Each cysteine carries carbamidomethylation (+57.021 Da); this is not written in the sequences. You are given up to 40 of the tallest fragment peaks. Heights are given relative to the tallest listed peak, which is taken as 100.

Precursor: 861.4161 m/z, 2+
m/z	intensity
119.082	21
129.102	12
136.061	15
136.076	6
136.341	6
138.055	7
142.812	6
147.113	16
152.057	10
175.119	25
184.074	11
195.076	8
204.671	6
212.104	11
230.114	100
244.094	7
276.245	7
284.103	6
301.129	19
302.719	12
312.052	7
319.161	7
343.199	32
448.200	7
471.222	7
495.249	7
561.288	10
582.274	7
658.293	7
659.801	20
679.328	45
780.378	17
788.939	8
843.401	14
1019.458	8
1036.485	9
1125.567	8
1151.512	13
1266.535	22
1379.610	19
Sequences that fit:
1. TQLLDDQQTPSSSSSK	confident
Chemical formula: C69H116N20O31
Calculated mass: 1720.8115 Da
Error: +3.5 ppm
Explained intensity: 56%
Backbone bonds with an ion: 10 of 15
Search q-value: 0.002
Protein match: Histone acetyltransferase (mys-4, Q95ZX6)
Residues: 26-41
Peak annotations:
129.102 → y1-H2O
147.113 → y1
212.104 → b2-H2O
230.114 → b2
244.094 → internal DQ
343.199 → b3
495.249 → y5
582.274 → y6
679.328 → y7
780.378 → y8
1019.458 → y10-NH3
1036.485 → y10
1151.512 → y11
1266.535 → y12
1379.610 → y13

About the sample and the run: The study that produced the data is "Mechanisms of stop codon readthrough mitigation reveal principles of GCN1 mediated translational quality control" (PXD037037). Species listed for the study: Caenorhabditis elegans and Homo sapiens. The protease used was trypsin. Fragment spectra were generated by HCD and measured on Q Exactive HF.